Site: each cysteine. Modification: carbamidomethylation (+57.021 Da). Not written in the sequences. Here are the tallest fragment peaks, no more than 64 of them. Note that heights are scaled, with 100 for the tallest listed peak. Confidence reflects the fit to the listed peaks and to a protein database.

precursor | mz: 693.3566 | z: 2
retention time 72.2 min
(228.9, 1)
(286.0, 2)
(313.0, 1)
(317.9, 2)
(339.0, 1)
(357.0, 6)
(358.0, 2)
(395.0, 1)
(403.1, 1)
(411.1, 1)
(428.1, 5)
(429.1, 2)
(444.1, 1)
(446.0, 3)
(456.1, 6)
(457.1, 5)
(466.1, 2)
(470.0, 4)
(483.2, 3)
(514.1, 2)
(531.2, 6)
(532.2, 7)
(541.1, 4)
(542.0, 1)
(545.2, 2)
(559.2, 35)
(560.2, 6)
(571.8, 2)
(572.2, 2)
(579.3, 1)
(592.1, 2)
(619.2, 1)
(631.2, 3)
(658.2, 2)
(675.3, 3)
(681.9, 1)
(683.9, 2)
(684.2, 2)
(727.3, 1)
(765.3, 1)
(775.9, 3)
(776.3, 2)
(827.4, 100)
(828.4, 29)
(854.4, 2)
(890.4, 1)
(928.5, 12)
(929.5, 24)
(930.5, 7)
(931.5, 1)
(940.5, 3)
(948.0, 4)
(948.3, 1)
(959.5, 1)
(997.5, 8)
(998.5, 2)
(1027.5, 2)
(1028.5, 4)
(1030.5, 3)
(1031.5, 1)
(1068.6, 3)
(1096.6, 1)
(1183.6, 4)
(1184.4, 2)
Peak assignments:
532.2,y4
631.2,y5
827.4,y7
940.5,y8
997.5,y9
1068.6,y10
1183.6,y11
317.9,b3
446.0,b5
559.2,b6
428.1,b5-H2O
531.2,a6
429.1,b5-H2O iso1
560.2,b6 iso1
828.4,y7 iso1
998.5,y9 iso1
Call: AMDAGIPVVELDR
ID confidence: 0.99
Calculated monoisotopic mass: 1384.7021 Da
Bonds covered: 7 of 12
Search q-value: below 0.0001
Measured neutral mass: 1384.699 Da
Residues the ladder does not order: A1-M2, P7-V8, E10-R13

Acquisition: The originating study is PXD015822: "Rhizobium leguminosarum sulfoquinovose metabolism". Source species: Rhizobium cf. leguminosarum. Conditions of this sample: material: whole cell lysate; treatment: sulfoquinovose. The digest was prepared with trypsin. Setup: LTQ Orbitrap Elite, CID. Low-resolution MS/MS; allow 0.5 m/z on fragment masses.